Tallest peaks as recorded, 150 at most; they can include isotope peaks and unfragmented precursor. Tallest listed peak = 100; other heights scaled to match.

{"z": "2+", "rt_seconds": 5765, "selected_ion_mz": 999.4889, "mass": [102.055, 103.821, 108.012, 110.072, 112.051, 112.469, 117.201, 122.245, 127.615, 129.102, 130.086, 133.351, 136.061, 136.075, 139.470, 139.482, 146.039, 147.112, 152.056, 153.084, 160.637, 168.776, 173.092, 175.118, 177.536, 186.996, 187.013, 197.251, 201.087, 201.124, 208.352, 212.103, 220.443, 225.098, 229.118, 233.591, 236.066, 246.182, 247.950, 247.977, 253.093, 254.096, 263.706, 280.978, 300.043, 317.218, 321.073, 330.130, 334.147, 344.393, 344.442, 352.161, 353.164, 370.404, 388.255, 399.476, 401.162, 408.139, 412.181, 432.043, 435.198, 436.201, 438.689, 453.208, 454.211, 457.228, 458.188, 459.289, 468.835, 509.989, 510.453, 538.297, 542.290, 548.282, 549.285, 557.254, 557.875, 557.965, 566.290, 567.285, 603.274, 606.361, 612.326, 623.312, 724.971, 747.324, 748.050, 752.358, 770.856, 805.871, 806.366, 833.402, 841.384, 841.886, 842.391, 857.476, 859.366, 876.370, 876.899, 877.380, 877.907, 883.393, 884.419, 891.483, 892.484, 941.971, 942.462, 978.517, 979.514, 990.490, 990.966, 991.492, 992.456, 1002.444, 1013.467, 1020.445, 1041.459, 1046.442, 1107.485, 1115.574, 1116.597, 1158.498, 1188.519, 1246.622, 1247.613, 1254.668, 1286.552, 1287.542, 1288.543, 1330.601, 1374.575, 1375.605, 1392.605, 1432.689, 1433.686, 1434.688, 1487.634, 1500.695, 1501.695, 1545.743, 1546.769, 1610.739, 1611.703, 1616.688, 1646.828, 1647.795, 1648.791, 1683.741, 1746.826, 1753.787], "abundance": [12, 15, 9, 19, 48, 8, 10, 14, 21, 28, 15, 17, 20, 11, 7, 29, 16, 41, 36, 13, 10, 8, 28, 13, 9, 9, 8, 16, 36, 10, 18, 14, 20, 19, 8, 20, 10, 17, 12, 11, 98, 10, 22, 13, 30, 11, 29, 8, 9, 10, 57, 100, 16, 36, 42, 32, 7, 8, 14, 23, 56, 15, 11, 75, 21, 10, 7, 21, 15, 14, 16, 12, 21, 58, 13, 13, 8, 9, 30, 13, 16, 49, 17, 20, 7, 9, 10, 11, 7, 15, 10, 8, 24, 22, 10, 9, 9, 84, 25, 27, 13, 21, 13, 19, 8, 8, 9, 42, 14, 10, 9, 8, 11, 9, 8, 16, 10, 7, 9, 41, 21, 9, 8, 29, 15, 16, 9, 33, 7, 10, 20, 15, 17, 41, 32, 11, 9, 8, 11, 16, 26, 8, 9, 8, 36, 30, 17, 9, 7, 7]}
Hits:
1) DHVTLGEMHSGLDFAAAVK | 0.99
Mods: none | Formula: C87H136N24O28S | Share of listed intensity explained: 47% | Bonds covered: 16 of 18 | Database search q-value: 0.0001 | From protein: Serine--tRNA ligase (serS, P0A8L3) | Location: 138-156 | Stretches of unproven order: G11-D13
Identified fragments: 102.055 (immonium E); 110.072 (immonium H); 129.102 (y1-H2O+); 130.086 (y1-NH3+); 147.112 (y1+); 201.124 (internal-VT); 225.098 (a2+); 229.118 (internal-LD); 246.182 (y2+); 253.093 (b2+); 254.096 (b2+ iso1); 317.218 (y3+); 334.147 (b3-H2O+); 352.161 (b3+); 353.164 (b3+ iso1); 388.255 (y4+); 435.198 (b4-H2O+); 436.201 (b4-H2O+ iso1); 453.208 (b4+); 454.211 (b4+ iso1); 459.289 (y5+); 538.297 (a5+); 548.282 (b5-H2O+); 549.285 (b5-H2O+ iso1); 566.290 (b5+); 606.361 (y6+); 623.312 (b6+); 752.358 (b7+); 805.871 (b15++); 806.366 (b15++ iso1); 841.384 (b16++); 841.886 (b16++ iso1); 842.391 (b16++ iso2); 876.899 (b17++); 883.393 (b8+); 891.483 (y9+); 892.484 (y9+ iso1); 941.971 (y18++); 978.517 (y10+); 979.514 (y10+ iso1); 990.490 (precursor-H2O++); 990.966 (precursor-NH3++); 992.456 (a9+); 1002.444 (b9-H2O+); 1020.445 (b9+); 1107.485 (b10+); 1115.574 (y11+); 1246.622 (y12+); 1392.605 (b13+); 1432.689 (y14+); 1433.686 (y14+ iso1); 1434.688 (y14+ iso2); 1545.743 (y15+); 1610.739 (b15+); 1646.828 (y16+)

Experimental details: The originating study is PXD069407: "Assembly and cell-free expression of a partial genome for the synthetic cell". Digestion was done with trypsin. The peptides were measured on Q Exactive.